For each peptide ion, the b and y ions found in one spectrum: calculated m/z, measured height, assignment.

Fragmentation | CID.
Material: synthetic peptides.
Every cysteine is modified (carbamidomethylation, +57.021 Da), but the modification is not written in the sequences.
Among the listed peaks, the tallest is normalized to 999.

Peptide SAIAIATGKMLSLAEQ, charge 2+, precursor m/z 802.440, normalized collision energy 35
(272.160, 20) = b3
(276.119, 80) = y2
(343.198, 20) = b4
(347.156, 180) = y3
(456.282, 50) = b5
(460.240, 120) = y4
(527.319, 40) = b6
(529.307, 30) = b11 2+
(547.272, 480) = y5
(572.823, 20) = b12 2+
(628.366, 70) = b7
(629.365, 50) = b13 2+
(660.356, 80) = y6
(664.884, 160) = b14 2+
(666.863, 60) = y13 2+
(685.388, 40) = b8
(723.405, 10) = y14 2+
(729.405, 250) = b15 2+
(758.924, 20) = y15 2+
(791.397, 40) = y7
(813.483, 20) = b9
(919.492, 40) = y8
(944.523, 100) = b10
(976.513, 150) = y9
(1057.607, 999) = b11
(1077.561, 100) = y10
(1144.639, 230) = b12
(1148.598, 80) = y11
(1257.724, 529) = b13
(1261.682, 20) = y12
(1328.761, 320) = b14
(1457.803, 190) = b15

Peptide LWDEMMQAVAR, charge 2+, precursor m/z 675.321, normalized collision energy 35
(246.156, 260) = y2
(300.171, 280) = b2
(345.224, 160) = y3
(415.198, 150) = b3
(416.262, 350) = y4
(525.739, 10) = y9 2+
(544.240, 509) = b4
(618.779, 170) = y10 2+
(806.321, 400) = b6
(934.380, 150) = b7
(935.444, 280) = y8
(1005.417, 140) = b8
(1050.471, 999) = y9
(1104.485, 340) = b9
(1175.522, 110) = b10
(1236.550, 20) = y10

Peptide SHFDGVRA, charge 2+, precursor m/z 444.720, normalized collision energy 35
(225.098, 659) = b2
(246.156, 20) = y2
(372.167, 180) = b3
(400.196, 60) = b7 2+
(401.204, 260) = y7 2+
(402.246, 210) = y4
(487.194, 80) = b4
(517.273, 260) = y5
(643.283, 20) = b6
(664.341, 999) = y6

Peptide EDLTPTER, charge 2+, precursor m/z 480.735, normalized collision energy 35
(245.077, 20) = b2
(302.158, 20) = y5 2+
(358.161, 30) = b3
(459.209, 60) = b4
(502.262, 999) = y4
(603.310, 110) = y5
(716.394, 40) = y6

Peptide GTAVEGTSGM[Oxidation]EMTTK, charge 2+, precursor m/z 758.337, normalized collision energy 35
(230.114, 21) = b3
(248.160, 51) = y2
(329.182, 41) = b4
(349.208, 155) = y3
(458.225, 175) = b5
(480.249, 155) = y4
(515.246, 41) = b6
(609.291, 62) = y5
(616.294, 51) = b7
(643.784, 72) = y12 2+
(679.302, 93) = y13 2+
(703.326, 144) = b8
(729.826, 10) = y14 2+
(813.348, 453) = y7
(900.380, 412) = y8
(907.383, 31) = b10
(1001.428, 155) = y9
(1036.425, 134) = b11
(1058.449, 999) = y10
(1167.466, 124) = b12
(1187.492, 484) = y11
(1268.513, 72) = b13
(1286.560, 31) = y12
(1369.561, 72) = b14

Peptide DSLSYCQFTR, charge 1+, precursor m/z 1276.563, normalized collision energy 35
(551.294, 10) = y4
(874.388, 20) = y6
(961.420, 20) = y7
(1074.504, 20) = y8
(1161.536, 999) = y9

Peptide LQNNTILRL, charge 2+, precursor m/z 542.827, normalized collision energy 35
(242.150, 140) = b2
(288.203, 80) = y2
(356.193, 30) = b3
(365.235, 20) = y6 2+
(401.287, 100) = y3
(422.256, 20) = y7 2+
(470.236, 50) = b4
(477.280, 999) = b8 2+
(486.285, 420) = y8 2+
(514.371, 130) = y4
(571.283, 20) = b5
(615.419, 40) = y5
(684.367, 20) = b6
(729.462, 50) = y6
(843.505, 240) = y7
(953.553, 100) = b8
(971.563, 10) = y8

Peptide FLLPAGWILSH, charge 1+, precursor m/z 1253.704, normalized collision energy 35
(469.277, 60) = y4
(471.297, 10) = b4
(542.334, 20) = b5
(599.355, 40) = b6
(655.356, 70) = y5
(712.378, 160) = y6
(783.415, 30) = y7
(785.434, 390) = b7
(880.468, 999) = y8
(898.519, 639) = b8
(993.552, 330) = y9
(1011.603, 360) = b9
(1098.635, 320) = b10
(1106.636, 30) = y10

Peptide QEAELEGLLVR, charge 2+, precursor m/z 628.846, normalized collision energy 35
(258.108, 90) = b2
(274.187, 160) = y2
(279.192, 20) = y5 2+
(329.146, 80) = b3
(343.713, 60) = y6 2+
(387.271, 669) = y3
(400.255, 50) = y7 2+
(458.188, 100) = b4
(464.777, 30) = y8 2+
(500.355, 350) = y4
(557.377, 999) = y5
(564.817, 70) = y10 2+
(571.272, 130) = b5
(686.420, 569) = y6
(700.315, 90) = b6
(757.336, 70) = b7
(799.504, 689) = y7
(870.420, 160) = b8
(928.546, 150) = y8
(983.504, 100) = b9
(999.583, 310) = y9
(1082.573, 120) = b10
(1128.626, 50) = y10

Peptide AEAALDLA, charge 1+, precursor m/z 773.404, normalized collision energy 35
(272.124, 10) = b3
(343.161, 30) = b4
(431.250, 30) = y4
(456.245, 120) = b5
(502.287, 30) = y5
(571.272, 340) = b6
(573.324, 40) = y6
(684.356, 999) = b7
(702.367, 10) = y7